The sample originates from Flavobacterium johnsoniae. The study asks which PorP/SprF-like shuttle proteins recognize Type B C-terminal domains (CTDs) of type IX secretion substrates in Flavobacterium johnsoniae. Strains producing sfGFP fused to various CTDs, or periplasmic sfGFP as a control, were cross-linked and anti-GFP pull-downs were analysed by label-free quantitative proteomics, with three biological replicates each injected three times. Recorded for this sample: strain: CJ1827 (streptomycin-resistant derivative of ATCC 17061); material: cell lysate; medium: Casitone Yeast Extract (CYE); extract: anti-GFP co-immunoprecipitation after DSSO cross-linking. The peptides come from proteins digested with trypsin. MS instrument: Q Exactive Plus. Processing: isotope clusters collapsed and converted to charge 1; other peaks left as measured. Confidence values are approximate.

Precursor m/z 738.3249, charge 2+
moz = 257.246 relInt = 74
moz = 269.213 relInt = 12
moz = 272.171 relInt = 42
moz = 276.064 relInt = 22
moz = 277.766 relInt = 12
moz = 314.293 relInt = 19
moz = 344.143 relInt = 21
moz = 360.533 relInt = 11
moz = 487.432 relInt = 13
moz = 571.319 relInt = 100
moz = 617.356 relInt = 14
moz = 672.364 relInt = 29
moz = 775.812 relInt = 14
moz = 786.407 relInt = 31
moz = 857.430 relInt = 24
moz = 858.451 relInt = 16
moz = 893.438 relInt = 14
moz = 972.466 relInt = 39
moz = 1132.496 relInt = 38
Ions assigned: y2 +PR 272.171, y5 +PTT 571.319, y6 +T 672.364, y7 +N 786.407, y9 +DA 972.466, y10 +C(cam) 1132.496, b3 +DDI 344.143, int. C(cam)D 276.064
Top hit: DDIC(cam)DANTPTTPR
Confidence: 0.99
Elemental formula: C58H94N18O25S | Theoretical neutral mass: 1474.6358 Da | Error: -0.4 ppm